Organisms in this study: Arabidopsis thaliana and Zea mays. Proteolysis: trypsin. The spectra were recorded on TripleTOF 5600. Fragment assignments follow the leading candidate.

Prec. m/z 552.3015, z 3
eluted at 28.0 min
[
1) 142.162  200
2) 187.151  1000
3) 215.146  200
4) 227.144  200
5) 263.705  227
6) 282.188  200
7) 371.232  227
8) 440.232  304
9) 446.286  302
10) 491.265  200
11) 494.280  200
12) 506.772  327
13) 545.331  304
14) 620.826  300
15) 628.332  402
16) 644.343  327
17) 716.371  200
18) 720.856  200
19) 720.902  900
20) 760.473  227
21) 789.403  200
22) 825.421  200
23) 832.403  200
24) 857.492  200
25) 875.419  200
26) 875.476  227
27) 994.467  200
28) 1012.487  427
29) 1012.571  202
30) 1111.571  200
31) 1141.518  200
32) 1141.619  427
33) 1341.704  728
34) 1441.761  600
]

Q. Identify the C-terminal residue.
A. R = arginine.

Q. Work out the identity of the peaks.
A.
446.286 y4
545.331 y5
760.473 y7
875.476 y8
1012.487 y9
506.772 y9^2+
1141.518 y10
620.826 y11^2+
1341.704 y12
720.856 y13^2+
215.146 b2
371.232 y3-H2O
857.492 y8-H2O
187.151 a2

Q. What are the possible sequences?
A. TIVTVEHDTNVGITR, almost certain

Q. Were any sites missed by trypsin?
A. Missed cleavages: none.

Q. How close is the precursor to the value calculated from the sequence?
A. With a calculated m/z of 552.2968, the error comes to +8.5 ppm.